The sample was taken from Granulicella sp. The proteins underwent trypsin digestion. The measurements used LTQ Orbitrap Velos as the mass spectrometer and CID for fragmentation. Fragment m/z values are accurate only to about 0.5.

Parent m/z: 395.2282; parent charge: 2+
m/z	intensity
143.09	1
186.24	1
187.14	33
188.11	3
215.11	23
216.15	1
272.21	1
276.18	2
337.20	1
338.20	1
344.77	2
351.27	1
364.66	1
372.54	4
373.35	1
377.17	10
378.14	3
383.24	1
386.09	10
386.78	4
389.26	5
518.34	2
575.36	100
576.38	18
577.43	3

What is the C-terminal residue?
Residue: arginine (R).

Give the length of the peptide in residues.
It has 7 residues.

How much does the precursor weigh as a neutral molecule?
M = (m/z − 1.00728) × 2 = 788.442 Da.

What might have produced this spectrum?
TLGELTR - 99%

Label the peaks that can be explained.
187.14,a2
215.11,b2
276.18,y2
386.09,prec-H2O++
389.26,y3
575.36,y5
576.38,y5 13C

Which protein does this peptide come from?
Phosphomethylpyrimidine synthase (thiC, A0A7W7ZA68, Granulicella aggregans), residues 291 to 297 (not unique: other genes encoding it, 1).